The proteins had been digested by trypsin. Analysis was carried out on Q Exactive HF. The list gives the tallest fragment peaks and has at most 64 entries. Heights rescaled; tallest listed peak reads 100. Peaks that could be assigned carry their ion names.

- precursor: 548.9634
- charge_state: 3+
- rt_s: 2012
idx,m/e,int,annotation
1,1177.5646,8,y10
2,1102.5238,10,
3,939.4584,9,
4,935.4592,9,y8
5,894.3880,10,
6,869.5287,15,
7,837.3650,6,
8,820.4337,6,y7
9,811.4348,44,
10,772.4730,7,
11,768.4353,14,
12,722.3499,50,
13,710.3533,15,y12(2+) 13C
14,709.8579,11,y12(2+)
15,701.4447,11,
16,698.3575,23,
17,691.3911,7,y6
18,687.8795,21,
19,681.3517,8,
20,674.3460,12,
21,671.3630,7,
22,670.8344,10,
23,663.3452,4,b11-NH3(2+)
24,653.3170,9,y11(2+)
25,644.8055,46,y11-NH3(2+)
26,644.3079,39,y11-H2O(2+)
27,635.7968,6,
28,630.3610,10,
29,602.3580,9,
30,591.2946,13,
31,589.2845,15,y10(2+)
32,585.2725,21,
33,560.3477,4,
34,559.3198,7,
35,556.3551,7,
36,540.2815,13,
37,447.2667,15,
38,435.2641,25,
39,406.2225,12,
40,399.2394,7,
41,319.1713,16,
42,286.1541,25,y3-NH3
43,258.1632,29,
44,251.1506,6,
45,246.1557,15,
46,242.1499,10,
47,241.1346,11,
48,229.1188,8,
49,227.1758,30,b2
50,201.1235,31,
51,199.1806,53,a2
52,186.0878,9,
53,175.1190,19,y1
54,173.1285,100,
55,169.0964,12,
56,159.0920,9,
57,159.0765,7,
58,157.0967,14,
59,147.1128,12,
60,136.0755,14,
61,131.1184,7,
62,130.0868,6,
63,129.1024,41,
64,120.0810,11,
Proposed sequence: LLIQNQDEM(ox)LKAGR
Probability correct: 50%
Runners-up: LLIQNQDEM(ox)IKAGR, 50%
Looks chimeric with: SIGVGQYQHDLAEAR, charge 3, m/z 548.61; its peaks: b2 201.1235, y2 246.1557, y5 559.3198, y6 674.3460, y8 939.4584, y9 1102.5238